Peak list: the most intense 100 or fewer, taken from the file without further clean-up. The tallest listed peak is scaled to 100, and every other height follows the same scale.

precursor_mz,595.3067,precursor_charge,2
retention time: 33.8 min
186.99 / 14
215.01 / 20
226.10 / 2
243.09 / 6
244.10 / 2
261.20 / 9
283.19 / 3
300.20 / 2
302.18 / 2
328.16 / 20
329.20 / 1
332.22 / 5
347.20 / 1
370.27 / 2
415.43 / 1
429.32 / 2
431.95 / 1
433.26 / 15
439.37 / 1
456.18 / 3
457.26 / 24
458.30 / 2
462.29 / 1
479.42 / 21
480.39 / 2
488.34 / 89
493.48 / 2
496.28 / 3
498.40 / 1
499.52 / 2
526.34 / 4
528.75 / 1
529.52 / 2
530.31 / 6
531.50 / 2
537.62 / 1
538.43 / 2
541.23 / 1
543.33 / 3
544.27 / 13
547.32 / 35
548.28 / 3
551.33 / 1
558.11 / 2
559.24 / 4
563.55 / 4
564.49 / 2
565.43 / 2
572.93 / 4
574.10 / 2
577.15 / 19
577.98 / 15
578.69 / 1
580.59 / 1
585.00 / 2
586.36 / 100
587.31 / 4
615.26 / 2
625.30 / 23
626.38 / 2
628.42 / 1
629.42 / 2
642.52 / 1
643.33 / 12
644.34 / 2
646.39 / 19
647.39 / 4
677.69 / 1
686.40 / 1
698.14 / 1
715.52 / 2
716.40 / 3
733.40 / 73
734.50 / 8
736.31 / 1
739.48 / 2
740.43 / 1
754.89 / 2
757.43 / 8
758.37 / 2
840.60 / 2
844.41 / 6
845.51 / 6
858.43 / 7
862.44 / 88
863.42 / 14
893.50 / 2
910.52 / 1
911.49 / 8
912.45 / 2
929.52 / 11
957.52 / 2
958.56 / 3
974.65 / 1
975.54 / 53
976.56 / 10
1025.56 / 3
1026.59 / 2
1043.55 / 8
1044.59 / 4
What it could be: {"DVIESVNTANK": "99%"}
Mods: none | Formula: C49H84N14O20 | Calculated mass: 1188.5986 Da | Cleavages seen: 9 of 10 | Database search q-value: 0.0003 | Precursor neutral mass: 1188.599 Da | Stretches of unproven order: D1-V2
Assignments: 261.20: y2, 332.22: y3, 433.26: y4, 547.32: y5, 646.39: y6, 733.40: y7, 862.44: y8, 975.54: y9, 488.34: y9 2+, 215.01: b2, 328.16: b3, 457.26: b4, 544.27: b5, 643.33: b6, 757.43: b7, 858.43: b8, 929.52: b9, 1043.55: b10, 243.09: y2-H2O, 530.31: y5-NH3, 716.40: y7-NH3, 844.41: y8-H2O, 958.56: y9-NH3, 479.42: y9-H2O 2+, 526.34: b5-H2O, 625.30: b6-H2O, 911.49: b9-H2O, 1025.56: b10-H2O, 186.99: a2, 429.32: a4, 586.36: precursor-H2O 2+, 458.30: b4 iso1, 531.50: y5-NH3 iso1, 548.28: y5 iso1, 626.38: b6-H2O iso1, 644.34: b6 iso1, 647.39: y6 iso1, 734.50: y7 iso1, 758.37: b7 iso1, 863.42: y8 iso1, 976.56: y9 iso1, 1044.59: b10 iso1

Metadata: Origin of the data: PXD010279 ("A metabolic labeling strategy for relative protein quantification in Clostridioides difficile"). The biological source of the sample is Clostridioides difficile 630. Recorded for this sample: strain: 630Δerm; material: cells; extract: cytosolic protein fraction; medium: brain heart infusion (BHI) complex medium; time: late exponential phase; internal standard: 15N-labelled cells grown on 15N-CDCM. Proteolytic enzyme: trypsin. Fragmentation by CID; spectra measured on LTQ Orbitrap Velos. Fragment masses are of low resolution, good to about 0.5 m/z.